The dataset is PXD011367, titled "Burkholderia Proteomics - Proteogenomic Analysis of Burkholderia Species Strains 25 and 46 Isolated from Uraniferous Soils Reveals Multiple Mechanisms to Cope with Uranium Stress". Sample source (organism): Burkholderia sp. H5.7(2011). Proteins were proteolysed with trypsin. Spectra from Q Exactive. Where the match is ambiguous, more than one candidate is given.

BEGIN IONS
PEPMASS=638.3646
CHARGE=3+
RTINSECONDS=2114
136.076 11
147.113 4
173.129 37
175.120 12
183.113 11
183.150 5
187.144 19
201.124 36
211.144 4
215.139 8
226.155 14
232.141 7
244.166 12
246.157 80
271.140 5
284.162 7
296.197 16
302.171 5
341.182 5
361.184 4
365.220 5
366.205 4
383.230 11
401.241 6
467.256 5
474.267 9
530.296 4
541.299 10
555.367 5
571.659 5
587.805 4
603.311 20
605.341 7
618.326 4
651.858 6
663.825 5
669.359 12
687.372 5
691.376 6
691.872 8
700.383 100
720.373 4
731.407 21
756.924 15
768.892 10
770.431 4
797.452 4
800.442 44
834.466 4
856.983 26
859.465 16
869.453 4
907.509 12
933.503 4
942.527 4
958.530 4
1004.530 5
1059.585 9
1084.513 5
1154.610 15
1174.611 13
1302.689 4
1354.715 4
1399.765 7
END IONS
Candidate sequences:
#1 VTISLPKDTVQKEIDAR, probability 99%
PTMs: none | Chemical formula: C83H145N23O28 | Calculated mass: 1912.0629 Da | Matched intensity: 83% | Cleavages seen: 16 of 16 | Neutral mass: 1912.072 Da | Residues whose order the peaks leave open: none
Matched peaks:
| m/z | ion |
|---|---|
| 173.129 | a2 |
| 175.120 | y1 |
| 183.113 | b2-H2O |
| 183.150 | int LP-CO |
| 187.144 | int TI-CO |
| 201.124 | b2 |
| 211.144 | int LP |
| 215.139 | int TI |
| 226.155 | int PK |
| 246.157 | y2 |
| 284.162 | int TIS-H2O |
| 296.197 | b3-H2O |
| 302.171 | int TIS |
| 341.182 | int PKD |
| 361.184 | y3 |
| 366.205 | y6^2 |
| 383.230 | b4-H2O |
| 401.241 | b4 |
| 474.267 | y4 |
| 530.296 | y9^2 |
| 541.299 | int PKDTV |
| 571.659 | y15^3 |
| 587.805 | y10^2 |
| 603.311 | y5 |
| 605.341 | y16^3 |
| 651.858 | y11^2 |
| 669.359 | int PKDTVQ |
| 691.376 | y12-H2O^2 |
| 691.872 | y12-NH3^2 |
| 700.383 | y12^2 |
| 731.407 | y6 |
| 756.924 | y13^2 |
| 800.442 | y14^2 |
| 834.466 | b15^2 |
| 856.983 | y15^2 |
| 859.465 | y7 |
| 907.509 | y16^2 |
| 958.530 | y8 |
| 1059.585 | y9 |
| 1174.611 | y10 |
| 1399.765 | y12 |